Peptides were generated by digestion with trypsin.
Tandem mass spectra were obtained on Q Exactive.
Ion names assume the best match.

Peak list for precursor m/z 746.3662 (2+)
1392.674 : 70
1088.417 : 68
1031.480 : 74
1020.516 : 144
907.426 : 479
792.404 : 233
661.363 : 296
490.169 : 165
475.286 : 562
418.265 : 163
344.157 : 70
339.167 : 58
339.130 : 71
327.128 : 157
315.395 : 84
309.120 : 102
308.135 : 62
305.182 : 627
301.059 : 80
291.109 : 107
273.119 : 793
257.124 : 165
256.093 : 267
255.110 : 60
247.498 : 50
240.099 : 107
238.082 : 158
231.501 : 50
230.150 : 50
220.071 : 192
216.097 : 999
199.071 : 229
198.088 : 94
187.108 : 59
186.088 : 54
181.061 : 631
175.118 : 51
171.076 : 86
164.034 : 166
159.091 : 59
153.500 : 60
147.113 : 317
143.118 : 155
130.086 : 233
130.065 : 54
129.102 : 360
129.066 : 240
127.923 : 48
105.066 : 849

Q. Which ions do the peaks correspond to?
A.
| m/z | ion |
|---|---|
| 147.113 | y1 |
| 305.182 | y3 |
| 418.265 | y4 |
| 475.286 | y5 |
| 661.363 | y6 |
| 792.404 | y7 |
| 907.426 | y8 |
| 1020.516 | y9 |
| 216.097 | b2 |
| 273.119 | b3 |
| 344.157 | b4 |
| 129.102 | y1-H2O |
| 130.086 | y1-NH3 |
| 230.150 | y2-H2O |
| 198.088 | b2-H2O |
| 199.071 | b2-NH3 |
| 255.110 | b3-H2O |
| 256.093 | b3-NH3 |
| 327.128 | b4-NH3 |
| 129.066 | GA internal |
| 186.088 | QG internal |
| 257.124 | QGA internal |
| 159.091 | W immonium |

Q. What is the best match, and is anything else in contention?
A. SQGAQIDMWGIGTK, 0.99